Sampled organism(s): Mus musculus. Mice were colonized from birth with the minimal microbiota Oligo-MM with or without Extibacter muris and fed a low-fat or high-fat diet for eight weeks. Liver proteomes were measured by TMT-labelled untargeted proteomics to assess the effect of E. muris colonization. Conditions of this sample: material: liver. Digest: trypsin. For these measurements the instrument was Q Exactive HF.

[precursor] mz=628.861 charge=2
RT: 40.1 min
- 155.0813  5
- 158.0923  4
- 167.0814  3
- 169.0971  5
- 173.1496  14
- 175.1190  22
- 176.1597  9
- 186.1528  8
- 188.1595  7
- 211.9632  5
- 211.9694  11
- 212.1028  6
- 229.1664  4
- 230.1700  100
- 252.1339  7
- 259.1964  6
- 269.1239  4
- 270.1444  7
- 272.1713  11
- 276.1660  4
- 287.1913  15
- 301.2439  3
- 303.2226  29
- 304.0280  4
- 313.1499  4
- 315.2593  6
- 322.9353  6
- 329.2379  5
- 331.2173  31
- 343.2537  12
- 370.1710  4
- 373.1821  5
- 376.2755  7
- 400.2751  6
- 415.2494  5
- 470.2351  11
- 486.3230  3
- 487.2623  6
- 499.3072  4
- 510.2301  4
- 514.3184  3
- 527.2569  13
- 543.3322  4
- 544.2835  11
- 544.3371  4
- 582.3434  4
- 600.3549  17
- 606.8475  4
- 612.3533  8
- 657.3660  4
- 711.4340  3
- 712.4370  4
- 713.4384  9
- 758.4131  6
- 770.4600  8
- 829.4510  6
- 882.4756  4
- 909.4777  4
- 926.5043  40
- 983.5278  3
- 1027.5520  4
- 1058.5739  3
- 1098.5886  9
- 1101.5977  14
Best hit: (tmt)-TPATLGPNTR
Certainty: 99%
Mods: a TMT 6/10/11-plex tag on the N-terminus
Formula: C51[13C]4H94N15[15N]O17
Theoretical neutral mass: 1255.7087 Da
Bond coverage: 8 of 9
From protein: UDP-glucuronosyltransferase (Ugt2b36, Q3UEP4)
Protein's organism: Mus musculus
Fragment ions: int. GP = 155.0813 | y1-NH3+ = 158.0923 | int. PA = 169.0971 | y1+ = 175.1190 | int. PN = 212.1028 | tag ion = 230.1700 | int. PAT-H2O = 252.1339 | int. GPN = 269.1239 | int. PAT = 270.1444 | y2+ = 276.1660 | a1+ = 303.2226 | int. PNT = 313.1499 | b1+ = 331.2173 | int. GPNT = 370.1710 | y3-NH3+ = 373.1821 | a2+ = 400.2751 | y4-NH3+ = 470.2351 | y4+ = 487.2623 | b3+ = 499.3072 | y5-NH3+ = 527.2569 | y5+ = 544.2835 | b4-H2O+ = 582.3434 | b4+ = 600.3549 | y6+ = 657.3660 | b5+ = 713.4384 | y7+ = 758.4131 | b6+ = 770.4600 | y8+ = 829.4510 | y9-NH3+ = 909.4777 | y9+ = 926.5043